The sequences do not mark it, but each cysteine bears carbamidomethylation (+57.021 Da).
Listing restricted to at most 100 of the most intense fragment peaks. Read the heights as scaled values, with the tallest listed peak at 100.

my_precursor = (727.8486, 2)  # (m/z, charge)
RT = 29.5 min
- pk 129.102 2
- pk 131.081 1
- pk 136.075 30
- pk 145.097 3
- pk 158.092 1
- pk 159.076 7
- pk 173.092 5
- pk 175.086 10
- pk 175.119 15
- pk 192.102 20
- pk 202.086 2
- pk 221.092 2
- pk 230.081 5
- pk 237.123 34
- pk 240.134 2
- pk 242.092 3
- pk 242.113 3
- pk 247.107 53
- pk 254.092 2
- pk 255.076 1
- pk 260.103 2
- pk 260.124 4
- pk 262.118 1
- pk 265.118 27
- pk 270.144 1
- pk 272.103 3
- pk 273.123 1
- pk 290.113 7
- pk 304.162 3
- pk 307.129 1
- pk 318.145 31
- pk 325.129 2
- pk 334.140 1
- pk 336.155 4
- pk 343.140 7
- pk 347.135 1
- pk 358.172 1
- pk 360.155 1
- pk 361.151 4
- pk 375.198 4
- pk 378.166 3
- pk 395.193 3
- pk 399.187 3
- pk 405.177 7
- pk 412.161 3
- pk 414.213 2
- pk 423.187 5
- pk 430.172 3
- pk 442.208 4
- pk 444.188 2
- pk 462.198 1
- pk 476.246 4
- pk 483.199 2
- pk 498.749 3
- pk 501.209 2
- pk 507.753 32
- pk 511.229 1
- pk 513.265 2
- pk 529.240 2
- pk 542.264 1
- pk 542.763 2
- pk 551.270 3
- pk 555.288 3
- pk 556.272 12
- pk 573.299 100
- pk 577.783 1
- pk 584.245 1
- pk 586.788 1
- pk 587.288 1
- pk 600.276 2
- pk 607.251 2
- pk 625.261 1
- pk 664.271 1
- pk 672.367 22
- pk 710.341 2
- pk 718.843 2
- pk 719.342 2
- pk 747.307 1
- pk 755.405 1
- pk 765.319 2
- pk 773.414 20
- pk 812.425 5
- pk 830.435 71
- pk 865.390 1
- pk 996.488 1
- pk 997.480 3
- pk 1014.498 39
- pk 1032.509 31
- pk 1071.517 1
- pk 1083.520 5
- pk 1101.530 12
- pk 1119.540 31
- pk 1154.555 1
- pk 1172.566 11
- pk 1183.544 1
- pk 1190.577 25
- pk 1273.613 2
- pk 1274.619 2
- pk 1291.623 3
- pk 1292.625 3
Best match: YTASW(+15.99)GTVPTAER
Confidence in the match: 90%
Next best: nothing close
Modifications: oxidation on W5
Molecular formula: C64H95N17O22
Theoretical neutral mass: 1453.6838 Da
Bonds covered: 12 of 12
From protein: Uncharacterized protein (CTM46_00960, A0A2D3LHS0)
Location: 353-365
Organism: Prevotella intermedia
Residues the ladder does not order: none
What each peak is: 131.08 = int AS-CO | 136.08 = imm(Y) | 145.10 = int TA-CO | 158.09 = y1-NH3 | 159.08 = int AS | 173.09 = int TA | 175.12 = y1 | 237.12 = a2 | 242.11 = int TAS-H2O | 247.11 = b2-H2O | 260.10 = int W(+15.99)G | 260.12 = int TAS | 262.12 = int SW(+15.99)-CO | 265.12 = b2 | 270.14 = int PTA | 272.10 = int SW(+15.99)-H2O | 290.11 = int SW(+15.99) | 304.16 = y2 | 318.15 = b3-H2O | 336.16 = b3 | 343.14 = int ASW(+15.99)-H2O | 347.14 = int SW(+15.99)G | 358.17 = y3-NH3 | 361.15 = int ASW(+15.99) | 375.20 = y3 | 395.19 = a4 | 399.19 = int PTAE | 405.18 = b4-H2O | 423.19 = b4 | 462.20 = int TASW(+15.99) | 476.25 = y4 | 507.75 = y9-H2O²⁺ | 551.27 = y10-H2O²⁺ | 555.29 = y5-H2O | 556.27 = y5-NH3 | 573.30 = y5 | 586.79 = y11-H2O²⁺ | 587.29 = y11-H2O²⁺ 13C | 607.25 = b5-H2O | 625.26 = b5 | 664.27 = b6-H2O | 672.37 = y6 | 718.84 = precursor-H2O²⁺ | 719.34 = precursor-NH3²⁺ | 755.41 = y7-H2O | 765.32 = b7-H2O | 773.41 = y7 | 812.43 = y8-H2O | 830.44 = y8 | 1014.50 = y9-H2O | 1032.51 = y9 | 1101.53 = y10-H2O | 1119.54 = y10 | 1172.57 = y11-H2O | 1190.58 = y11 | 1273.61 = y12-H2O | 1274.62 = y12-H2O 13C | 1291.62 = y12 | 1292.63 = y12 13C

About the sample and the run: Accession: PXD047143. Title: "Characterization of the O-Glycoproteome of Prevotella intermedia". The sample is from Prevotella intermedia ATCC 25611 = DSM 20706. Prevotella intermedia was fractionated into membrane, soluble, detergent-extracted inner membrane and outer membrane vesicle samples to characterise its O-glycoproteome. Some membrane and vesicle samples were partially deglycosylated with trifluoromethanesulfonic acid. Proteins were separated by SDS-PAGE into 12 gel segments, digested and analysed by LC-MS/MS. Recorded for this sample: strain: ATCC 25611. The enzyme used for digestion was trypsin. The peptides were measured on Orbitrap Fusion Lumos.